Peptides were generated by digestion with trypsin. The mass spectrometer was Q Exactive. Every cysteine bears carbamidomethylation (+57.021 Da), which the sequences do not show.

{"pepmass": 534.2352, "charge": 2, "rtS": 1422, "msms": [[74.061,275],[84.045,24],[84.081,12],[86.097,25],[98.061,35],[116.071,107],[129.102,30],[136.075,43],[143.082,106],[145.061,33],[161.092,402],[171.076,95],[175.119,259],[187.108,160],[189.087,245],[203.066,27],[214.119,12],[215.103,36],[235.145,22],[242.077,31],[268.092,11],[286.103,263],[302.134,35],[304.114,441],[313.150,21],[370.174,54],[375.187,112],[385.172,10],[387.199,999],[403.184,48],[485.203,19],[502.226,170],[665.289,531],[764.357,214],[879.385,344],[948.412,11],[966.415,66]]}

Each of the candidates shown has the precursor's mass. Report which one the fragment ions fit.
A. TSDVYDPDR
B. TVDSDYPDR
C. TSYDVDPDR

A

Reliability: very high
What each peak is:
74.061  a1
136.075  imm(Y)
161.092  a2
171.076  b2-H2O
175.119  y1
187.108  DV-CO internal
189.087  b2
203.066  SD internal
215.103  DV internal
286.103  b3-H2O
302.134  SDV internal
304.114  b3
370.174  y3-NH3
375.187  a4
385.172  b4-H2O
387.199  y3
403.184  b4
485.203  y4-NH3
502.226  y4
665.289  y5
764.357  y6
879.385  y7
948.412  y8-H2O
966.415  y8